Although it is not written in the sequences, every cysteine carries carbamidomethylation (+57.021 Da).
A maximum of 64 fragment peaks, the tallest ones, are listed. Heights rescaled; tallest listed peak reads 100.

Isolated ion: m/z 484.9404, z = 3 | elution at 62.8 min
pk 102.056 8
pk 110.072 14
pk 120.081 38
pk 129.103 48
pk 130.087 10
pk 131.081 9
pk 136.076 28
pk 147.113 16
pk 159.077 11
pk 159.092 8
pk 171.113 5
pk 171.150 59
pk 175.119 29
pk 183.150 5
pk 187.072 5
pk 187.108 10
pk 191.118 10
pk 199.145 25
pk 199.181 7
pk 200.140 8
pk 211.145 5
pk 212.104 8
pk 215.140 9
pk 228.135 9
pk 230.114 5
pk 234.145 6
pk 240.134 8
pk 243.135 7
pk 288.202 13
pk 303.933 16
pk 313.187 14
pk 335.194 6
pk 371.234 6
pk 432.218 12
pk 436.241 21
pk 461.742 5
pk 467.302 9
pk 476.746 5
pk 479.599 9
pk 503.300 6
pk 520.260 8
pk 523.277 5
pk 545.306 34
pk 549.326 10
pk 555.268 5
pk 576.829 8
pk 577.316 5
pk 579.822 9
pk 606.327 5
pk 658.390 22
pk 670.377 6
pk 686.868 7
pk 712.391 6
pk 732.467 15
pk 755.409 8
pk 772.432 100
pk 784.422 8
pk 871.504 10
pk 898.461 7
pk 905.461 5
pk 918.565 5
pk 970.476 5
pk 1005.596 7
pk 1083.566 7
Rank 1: ASAAFSSVGSVITKK
Estimated probability: 99%
Chemical formula: C64H109N17O21
Theoretical neutral mass: 1451.7984 Da
Mass error: +0.7 ppm
Explained intensity: 22%
Bonds covered: 7 of 14
Source protein: Tumor protein D52 (Tpd52, Q62393)
Location: 149-163
Organism: Mus musculus
Neutral mass: 1451.799 Da
Stretches of unproven order: A1-S2, S7-V8, G9-K14
Ion assignments:
147.11  y1 +K
732.47  y7
918.57  y9 +SV
1005.60  y10 +S
503.30  y10^2
576.83  y11^2 +F
159.08  b2 +AS
230.11  b3 +A
129.10  y1-H2O
130.09  y1-NH3
212.10  b3-H2O
131.08  a2
120.08  imm. F
Looks chimeric with: IEKLEEYITTSK, charge 3, m/z 485.27; its peaks: y2 234.15, b2 243.14, y3 335.19, y4 436.24, y5 549.33, y6 712.39, b7 905.46, y8 970.48, y9 1083.57

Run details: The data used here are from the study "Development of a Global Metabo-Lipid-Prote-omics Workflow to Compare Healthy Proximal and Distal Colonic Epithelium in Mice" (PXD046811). organism=Mus musculus. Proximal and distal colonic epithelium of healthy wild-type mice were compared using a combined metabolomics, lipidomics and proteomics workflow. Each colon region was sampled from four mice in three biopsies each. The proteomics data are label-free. Digestion protease: trypsin. The fragmentation method was HCD, and the measurements were made on Q Exactive HF-X.